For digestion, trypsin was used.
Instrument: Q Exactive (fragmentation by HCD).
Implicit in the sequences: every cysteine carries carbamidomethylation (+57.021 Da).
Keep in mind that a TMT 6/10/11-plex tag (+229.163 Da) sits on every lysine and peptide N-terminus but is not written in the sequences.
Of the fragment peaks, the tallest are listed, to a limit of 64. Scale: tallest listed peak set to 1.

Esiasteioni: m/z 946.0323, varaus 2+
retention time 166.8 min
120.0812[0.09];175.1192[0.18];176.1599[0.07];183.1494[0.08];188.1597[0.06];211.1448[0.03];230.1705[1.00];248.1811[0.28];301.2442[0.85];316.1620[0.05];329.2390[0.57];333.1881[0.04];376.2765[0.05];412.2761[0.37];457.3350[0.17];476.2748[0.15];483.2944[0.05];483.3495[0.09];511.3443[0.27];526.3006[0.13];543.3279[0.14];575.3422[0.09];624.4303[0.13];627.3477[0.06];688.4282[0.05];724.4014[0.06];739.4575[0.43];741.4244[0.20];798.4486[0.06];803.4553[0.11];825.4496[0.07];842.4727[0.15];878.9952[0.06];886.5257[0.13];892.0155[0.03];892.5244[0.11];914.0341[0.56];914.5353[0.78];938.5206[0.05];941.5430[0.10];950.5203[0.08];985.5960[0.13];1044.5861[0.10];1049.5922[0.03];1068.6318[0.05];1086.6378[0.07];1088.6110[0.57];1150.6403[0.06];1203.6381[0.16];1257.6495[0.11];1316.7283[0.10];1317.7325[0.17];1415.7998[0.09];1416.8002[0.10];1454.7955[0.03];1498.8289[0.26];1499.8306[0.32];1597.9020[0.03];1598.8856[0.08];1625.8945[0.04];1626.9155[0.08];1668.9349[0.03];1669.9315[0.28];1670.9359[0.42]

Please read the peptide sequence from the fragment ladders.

The 2+ precursor ion, m/z 946.0323, has neutral mass 1890.050 Da.

y ladder (C-terminus first), start = water + proton (19.018):
y1 175.1192: +156.1014 = R
y3 333.1881: +158.0689 = a gap that may be A + S, or G + T (this step gives no order)
y5 543.3279: +210.1398 = a gap that may be L/I + P (this step gives no order)
y7 741.4244: +198.0965 = a gap that may be P + T (this step gives no order)
y8 842.4727: +101.0483 = T
y9 941.5430: +99.0703 = V
y10 1088.6110: +147.0680 = F
y11 1203.6381: +115.0271 = D
y12 1316.7283: +113.0902 = L/I
y13 1415.7998: +99.0715 = V
From the last y ion to the intact peptide (MH+): 475.26 = a gap that may be M(+15.99) + V, after taking off the terminal +229.16 (this step gives no order)

b ladder (N-terminus first), start = proton (1.007):
b1 329.2390: +328.2317 = V with the terminal +229.16
b2 476.2748: +147.0358 = M(+15.99)
b3 575.3422: +99.0674 = V
b4 688.4282: +113.0860 = L/I
b5 803.4553: +115.0271 = D
b6 950.5203: +147.0650 = F
b7 1049.5922: +99.0719 = V
b8 1150.6403: +101.0481 = T

From these steps alone: VM[Oxidation]VLDFVT[198.0965][210.1398][158.0689]R. I and L are not distinguished.

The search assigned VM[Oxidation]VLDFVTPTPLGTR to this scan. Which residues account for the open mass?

PT weighs 198.100, for the gap of 198.0965.
PL weighs 210.137, for the gap of 210.1398.
GT weighs 158.069, for the gap of 158.0689.
The peptide's calculated mass is 1890.049 Da.

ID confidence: 99%
Ions assigned: 175.1192 [y1+]; 333.1881 [y3+]; 543.3279 [y5+]; 741.4244 [y7+]; 842.4727 [y8+]; 941.5430 [y9+]; 1088.6110 [y10+]; 1203.6381 [y11+]; 1316.7283 [y12+]; 1415.7998 [y13+]; 329.2390 [b1+]; 476.2748 [b2+]; 575.3422 [b3+]; 688.4282 [b4+]; 803.4553 [b5+]; 950.5203 [b6+]; 1049.5922 [b7+]; 1150.6403 [b8+]; 316.1620 [y3-NH3+]; 526.3006 [y5-NH3+]; 627.3477 [y6-NH3+]; 724.4014 [y7-NH3+]; 825.4496 [y8-NH3+]; 1498.8289 [y14-CH4SO+]; 412.2761 [b2-CH4SO+]; 511.3443 [b3-CH4SO+]; 624.4303 [b4-CH4SO+]; 739.4575 [b5-CH4SO+]; 886.5257 [b6-CH4SO+]; 985.5960 [b7-CH4SO+]; 1086.6378 [b8-CH4SO+]; 1597.9020 [b13-H2O+]; 301.2442 [a1+]; 914.0341 [precursor-CH4SO++]; 120.0812 [immonium F]; 230.1705 [whole tag]; 914.5353 [precursor-CH4SO++ iso1]; 1416.8002 [y13+ iso1]; 1499.8306 [y14-CH4SO+ iso1]